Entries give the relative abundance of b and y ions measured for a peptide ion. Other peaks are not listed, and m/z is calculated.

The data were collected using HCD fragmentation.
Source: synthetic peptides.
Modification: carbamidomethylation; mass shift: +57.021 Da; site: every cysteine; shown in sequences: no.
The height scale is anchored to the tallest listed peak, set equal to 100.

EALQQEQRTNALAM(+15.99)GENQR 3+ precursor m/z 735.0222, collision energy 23
175.119 4 [y1]
201.087 16 [b2]
303.178 4 [y2]
314.171 11 [b3]
375.664 12 [y6++]
411.182 21 [y7++]
417.220 15 [y3]
442.230 11 [b4]
467.724 22 [y8++]
492.249 3 [b8++]
503.243 9 [y9++]
542.773 6 [b9++]
546.263 6 [y4]
560.264 4 [y10++]
570.288 8 [b5]
599.794 19 [b10++]
603.284 47 [y5]
610.788 3 [y11++]
635.313 84 [b11++]
688.839 23 [y12++]
691.855 36 [b12++]
699.331 6 [b6]
727.373 29 [b13++]
750.320 58 [y6]
752.868 24 [y13++]
800.891 17 [b14++]
817.389 43 [y14++]
821.357 100 [y7]
827.389 4 [b7]
829.402 3 [b15++]
881.418 67 [y15++]
893.923 7 [b16++]
934.441 33 [y8]
945.448 43 [y16++]
950.945 2 [b17++]
983.490 3 [b8]
1001.990 16 [y17++]
1005.478 12 [y9]
1014.974 2 [b18++]
1084.538 4 [b9]
1119.521 5 [y10]
1198.581 4 [b10]
1220.569 1 [y11]
1269.618 7 [b11]
1382.702 5 [b12]
1453.739 1 [b13]

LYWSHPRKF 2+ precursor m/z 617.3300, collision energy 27
166.086 17 [y1]
277.155 38 [b2]
294.181 16 [y2]
463.234 13 [b3]
479.256 100 [y7++]
534.791 18 [b8++]
547.335 86 [y4]
560.788 48 [y8++]
684.394 53 [y5]
771.426 83 [y6]
957.505 81 [y7]

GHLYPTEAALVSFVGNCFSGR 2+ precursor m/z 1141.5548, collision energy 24
195.088 40 [b2]
308.172 100 [b3]
471.235 94 [b4]
797.336 18 [y7]
869.415 13 [b8]
896.404 13 [y8]
940.452 13 [b9]
987.973 11 [y18++]
1043.473 11 [y9]
1053.536 15 [b10]
1130.505 57 [y10]
1152.605 24 [b11]
1229.573 26 [y11]
1239.637 9 [b12]
1342.657 15 [y12]
1413.694 13 [y13]
1484.731 18 [y14]
1485.774 19 [b14]
1613.774 7 [y15]
1811.875 94 [y17]
1974.938 18 [y18]

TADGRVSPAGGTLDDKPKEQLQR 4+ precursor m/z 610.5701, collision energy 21
173.092 29 [b2]
288.119 3 [b3]
342.873 2 [y8+++]
344.175 9 [b7++]
392.701 7 [b8++]
428.220 20 [b9++]
449.759 3 [y7++]
456.730 6 [b10++]
457.253 6 [y11+++]
485.241 5 [b11++]
490.935 6 [y12+++]
509.942 8 [y13+++]
513.806 4 [y8++]
528.950 15 [y14+++]
535.765 10 [b12++]
571.320 6 [y9++]
584.979 34 [y16+++]
592.307 4 [b13++]
600.310 4 [b6]
613.990 3 [y17+++]
628.833 20 [y10++]
649.820 2 [b14++]
685.375 17 [y11++]
687.342 16 [b7]
699.047 1 [y19+++]
707.334 2 [b15++]
718.054 8 [y20+++]
735.899 8 [y12++]
756.396 100 [y21+++]
764.410 11 [y13++]
780.075 14 [y22+++]
792.921 33 [y14++]
828.439 7 [y15++]
855.432 6 [b9]
876.966 7 [y16++]
912.453 3 [b10]
969.475 2 [b11]
1070.522 2 [b12]

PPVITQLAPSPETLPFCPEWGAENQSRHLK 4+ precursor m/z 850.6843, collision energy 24
260.197 1 [y2]
294.181 2 [b3]
407.265 4 [b4]
508.313 2 [b5]
636.372 8 [b6]
652.644 16 [y16+++]
663.339 1 [y11++]
690.339 2 [y17+++]
749.456 13 [b7]
776.387 5 [y13++]
799.387 21 [y20+++]
820.493 41 [b8]
828.397 1 [y21+++]
856.402 5 [y14++]
860.748 14 [y22+++]
882.490 1 [y7]
884.427 2 [y23+++]
917.545 1 [b9]
929.936 3 [y15++]
978.463 100 [y16++]
1004.578 22 [b10]
1035.005 6 [y17++]
1085.529 6 [y18++]
1139.592 1 [y10]
1150.050 2 [y19++]
1198.576 7 [y20++]
1230.673 2 [b12]
1242.092 2 [y21++]
1290.619 6 [y22++]
1331.721 2 [b13]
1444.805 2 [b14]
1551.766 1 [y13]

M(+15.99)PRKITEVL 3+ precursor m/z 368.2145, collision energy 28
132.102 100 [y1]
231.170 4 [y2]
245.095 1 [b2]
321.691 2 [b5++]
372.215 7 [b6++]
401.197 4 [b3]
436.737 31 [b7++]
486.271 19 [b8++]
529.292 7 [b4]
642.376 15 [b5]
743.423 5 [b6]
872.466 10 [b7]

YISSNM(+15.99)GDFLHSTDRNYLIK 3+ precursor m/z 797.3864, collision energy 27
147.113 6 [y1]
260.197 3 [y2]
277.155 33 [b2]
364.187 4 [b3]
403.748 2 [y6++]
555.301 2 [y9++]
623.831 3 [y10++]
753.907 9 [y12++]
839.931 15 [y14++]
913.449 8 [y15++]
927.907 5 [b16++]
970.470 11 [y16++]
1009.439 3 [b17++]
1013.986 18 [y17++]
1057.502 100 [y18++]
1109.595 3 [y9]
1114.044 3 [y19++]

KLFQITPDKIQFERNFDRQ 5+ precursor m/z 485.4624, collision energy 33
147.076 77 [y1]
242.186 11 [b2]
259.160 2 [b4++]
303.178 14 [y2]
315.702 2 [b5++]
366.226 14 [b6++]
389.255 3 [b3]
418.204 6 [y3]
418.212 6 [y6++]
494.260 8 [y11+++]
517.313 29 [b4]
532.602 9 [y12+++]
536.313 2 [b9++]
556.268 10 [y8++]
564.953 100 [y13+++]
598.636 15 [y14+++]
620.297 25 [y9++]
630.397 30 [b5]
676.839 30 [y10++]
679.316 2 [y5]
740.886 30 [y11++]
798.400 37 [y12++]
846.926 3 [y13++]

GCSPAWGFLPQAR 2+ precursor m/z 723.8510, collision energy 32
175.119 17 [y1]
218.059 6 [b2]
471.267 55 [y4]
571.809 22 [y10++]
584.352 21 [y5]
731.420 19 [y6]
788.441 100 [y7]
974.521 73 [y8]
1045.558 27 [y9]
1142.611 32 [y10]
1229.643 13 [y11]